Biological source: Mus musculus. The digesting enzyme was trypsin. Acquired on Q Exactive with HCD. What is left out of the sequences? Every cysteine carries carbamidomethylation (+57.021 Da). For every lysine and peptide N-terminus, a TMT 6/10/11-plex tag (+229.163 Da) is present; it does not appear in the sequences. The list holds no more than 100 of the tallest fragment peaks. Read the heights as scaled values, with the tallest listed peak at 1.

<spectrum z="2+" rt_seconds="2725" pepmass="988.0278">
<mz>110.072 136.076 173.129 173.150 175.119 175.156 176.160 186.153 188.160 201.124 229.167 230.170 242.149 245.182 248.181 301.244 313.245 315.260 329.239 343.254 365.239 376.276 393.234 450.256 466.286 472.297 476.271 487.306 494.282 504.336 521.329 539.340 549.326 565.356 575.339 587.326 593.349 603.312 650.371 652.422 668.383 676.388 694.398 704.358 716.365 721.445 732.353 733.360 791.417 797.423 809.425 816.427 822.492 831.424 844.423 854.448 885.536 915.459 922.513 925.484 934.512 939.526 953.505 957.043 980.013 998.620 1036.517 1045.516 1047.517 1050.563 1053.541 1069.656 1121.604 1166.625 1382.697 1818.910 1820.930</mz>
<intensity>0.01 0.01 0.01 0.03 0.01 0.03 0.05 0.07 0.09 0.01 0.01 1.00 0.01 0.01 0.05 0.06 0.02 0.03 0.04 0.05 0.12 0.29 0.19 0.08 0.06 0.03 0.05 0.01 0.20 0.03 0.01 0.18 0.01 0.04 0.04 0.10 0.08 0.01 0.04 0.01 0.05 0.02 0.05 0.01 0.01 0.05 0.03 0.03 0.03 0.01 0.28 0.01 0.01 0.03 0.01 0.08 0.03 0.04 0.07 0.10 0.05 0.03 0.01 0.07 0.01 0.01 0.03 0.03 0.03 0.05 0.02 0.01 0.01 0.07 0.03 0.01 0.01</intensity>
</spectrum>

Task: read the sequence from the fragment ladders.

The 2+ precursor ion, m/z 988.0278, has neutral mass 1974.041 Da.

Starting from water plus a proton (19.018), the y series reads from the C-terminus:
y1 376.276: +357.258 = K(+229.16)
y2 539.340: +163.064 = Y
y3 668.383: +129.043 = E
y4 797.423: +129.040 = E
y5 854.448: +57.025 = G
y6 925.484: +71.036 = A
y7 1053.541: +128.057 = Q
y8 1166.625: +113.084 = L/I
y10 1382.697: +216.072 = perhaps D + T, or E + S (order unknown)
MH+ minus the last y ion: 592.35 = a gap of unknown composition

b ladder from the N-terminus, baseline proton = 1.007:
b1 393.234: +392.227 = Y with the terminal +229.16
b2 494.282: +101.048 = T
b3 593.349: +99.067 = V
b4 694.398: +101.049 = T
b5 809.425: +115.027 = D
b6 922.513: +113.088 = L/I
b7 1050.563: +128.050 = Q
b8 1121.604: +71.041 = A

So the match is YTVTDLQAGEEYK, and its mass works out to 1974.035 Da. The steps do not tell L from I, so the letters chosen there are not shown by the ladders.

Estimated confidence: 0.99
Annotated peaks:
- 376.276: y1
- 539.340: y2
- 668.383: y3
- 797.423: y4
- 854.448: y5
- 925.484: y6
- 1053.541: y7
- 1166.625: y8
- 1382.697: y10
- 393.234: b1
- 494.282: b2
- 593.349: b3
- 694.398: b4
- 809.425: b5
- 922.513: b6
- 1050.563: b7
- 1121.604: b8
- 521.329: y2-H2O
- 650.371: y3-H2O
- 1036.517: y7-NH3
- 476.271: b2-H2O
- 575.339: b3-H2O
- 676.388: b4-H2O
- 791.417: b5-H2O
- 365.239: a1
- 466.286: a2
- 565.356: a3
- 173.129: int(TV-CO)
- 201.124: int(TV)
- 242.149: int(LQ)
- 136.076: immonium Y
- 230.170: whole tag